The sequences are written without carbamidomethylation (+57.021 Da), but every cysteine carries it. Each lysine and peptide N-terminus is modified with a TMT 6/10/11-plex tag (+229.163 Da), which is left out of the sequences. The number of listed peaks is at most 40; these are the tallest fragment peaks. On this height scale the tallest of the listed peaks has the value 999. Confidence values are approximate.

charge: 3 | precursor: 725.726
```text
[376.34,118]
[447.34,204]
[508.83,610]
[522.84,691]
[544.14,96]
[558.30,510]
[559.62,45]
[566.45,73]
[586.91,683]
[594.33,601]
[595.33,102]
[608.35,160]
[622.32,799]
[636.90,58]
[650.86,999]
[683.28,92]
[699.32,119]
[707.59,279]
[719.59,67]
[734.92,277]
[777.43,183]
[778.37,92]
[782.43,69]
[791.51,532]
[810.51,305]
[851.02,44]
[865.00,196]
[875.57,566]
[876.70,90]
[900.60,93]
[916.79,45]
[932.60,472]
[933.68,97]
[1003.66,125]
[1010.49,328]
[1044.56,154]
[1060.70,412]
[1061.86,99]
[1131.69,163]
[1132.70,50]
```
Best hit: LFCCPHAGAGPAIFAK (0.99)
Mods: only the fixed ones
Calculated mass: 2174.1535 Da
Share of listed intensity explained: 83%
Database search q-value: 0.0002
Protein match: Beta-ketoacyl synthase (PAPYR_159, A0ABQ8UV11)
Residues: 27-42
Species: Paratrimastix pyriformis
Stretches of unproven order: L1-C4, P5-H6
What each peak is:
y1	376.34
y2	447.34
b6^2	522.84
b7^2	558.30
y10^2	566.45
b8^2	586.91
y3	594.33
y3 isotope	595.33
b9^2 or a3	622.32
b10^2	650.86
y12^2	683.28
b11^2	699.32
y4	707.59
b12^2	734.92
b13^2	791.51
b4	810.51
b14^2	865.00
y6	875.57
y6 isotope	876.70
b15^2	900.60
y7	932.60
y7 isotope	933.68
y8	1003.66
b6	1044.56
y9	1060.70
y9 isotope	1061.86
y10	1131.69
y10 isotope	1132.70

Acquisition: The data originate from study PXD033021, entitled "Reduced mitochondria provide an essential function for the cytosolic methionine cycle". The sample comes from Paratrimastix pyriformis. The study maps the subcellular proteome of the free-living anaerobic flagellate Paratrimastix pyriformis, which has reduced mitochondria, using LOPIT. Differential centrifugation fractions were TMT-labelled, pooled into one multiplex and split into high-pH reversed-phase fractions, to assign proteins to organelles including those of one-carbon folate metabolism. The sample: material: cells; tmt channels: differential centrifugation subcellular fractions (LOPIT). Digestion was done with trypsin. For these measurements the instrument was Orbitrap Fusion and fragmentation was done by CID. Fragment tolerance: 0.5 m/z.